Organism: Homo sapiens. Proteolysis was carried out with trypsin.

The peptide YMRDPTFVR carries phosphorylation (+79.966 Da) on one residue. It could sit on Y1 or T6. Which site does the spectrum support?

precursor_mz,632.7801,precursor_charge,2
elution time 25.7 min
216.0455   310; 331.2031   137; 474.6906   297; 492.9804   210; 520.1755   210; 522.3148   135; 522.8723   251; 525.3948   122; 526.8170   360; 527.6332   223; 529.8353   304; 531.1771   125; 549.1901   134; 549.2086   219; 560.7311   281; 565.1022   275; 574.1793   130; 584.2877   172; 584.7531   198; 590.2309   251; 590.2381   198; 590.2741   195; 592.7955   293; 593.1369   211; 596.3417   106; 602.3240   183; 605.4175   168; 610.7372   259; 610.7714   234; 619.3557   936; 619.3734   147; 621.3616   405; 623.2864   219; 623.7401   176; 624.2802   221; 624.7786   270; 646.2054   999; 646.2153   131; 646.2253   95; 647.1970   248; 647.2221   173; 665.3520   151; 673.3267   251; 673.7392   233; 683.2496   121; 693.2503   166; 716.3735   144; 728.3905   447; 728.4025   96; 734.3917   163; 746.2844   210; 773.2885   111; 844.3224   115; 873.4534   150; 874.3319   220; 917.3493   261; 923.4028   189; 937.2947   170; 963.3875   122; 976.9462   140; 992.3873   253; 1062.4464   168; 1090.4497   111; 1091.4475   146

Y1 fits y5 at 619.3557, b4 at 646.2054 and y6 at 734.3917; the alternative, T6, fails to. Y1 bears the modification, and the peptide is Y[Phospho]MRDPTFVR.

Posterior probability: 0.98
Fragment annotation: 619.3557: y5, 734.3917: y6, 531.1771: b3, 646.2054: b4, 844.3224: b6, 1090.4497: b8, 602.3240: y5-NH3, 716.3735: y6-H2O, 873.4534: y7-NH3, 216.0455: a1, 1062.4464: a8, 1091.4475: b8 iso1